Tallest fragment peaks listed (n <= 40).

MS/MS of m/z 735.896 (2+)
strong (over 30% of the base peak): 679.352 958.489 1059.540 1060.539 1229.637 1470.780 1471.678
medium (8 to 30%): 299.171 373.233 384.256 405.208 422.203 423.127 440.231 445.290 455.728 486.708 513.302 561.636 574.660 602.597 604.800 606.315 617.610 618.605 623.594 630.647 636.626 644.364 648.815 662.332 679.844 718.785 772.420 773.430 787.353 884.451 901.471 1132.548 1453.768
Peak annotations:
| m/z | ion |
|---|---|
| 644.364 | y_6 |
| 772.420 | y_7 +Q |
| 901.471 | y_8 +E |
| 958.489 | y_9 +G |
| 1059.540 | y_10 +T |
| 1229.637 | y_12 +GL |
| 679.352 | y_13++ +Q |
| 299.171 | b_3 +IQG |
| 513.302 | b_5 +LT |
| 884.451 | y_8-NH3 |
| 606.315 | y_12-H2O++ |
| 1470.780 | prec |
| 773.430 | y_7 isotope |
| 1060.539 | y_10 isotope |
Sequences that fit:
1. IQGLTGEQAEAVVR (99%)
Chemical formula: C62H107N19O22
Share of listed intensity explained: 59%
Backbone bonds with an ion: 8 of 13
Protein: Cytoplasmic dynein 1 heavy chain 1 (DYNC1H1, E1BDX8)
Protein positions: 3949-3962
Organism: Bos taurus
Neutral mass: 1469.777 Da
Residues the ladder does not order: A9-R14

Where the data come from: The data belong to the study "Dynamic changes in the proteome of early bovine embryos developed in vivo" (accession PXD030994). The specimen is from Bos taurus. Recorded for this sample: strain: Holstein (donor dams); material: pooled embryos; setting: developed in vivo; time: blastocyst. The protease here was trypsin. The mass spectrometer used for acquisition was timsTOF Pro.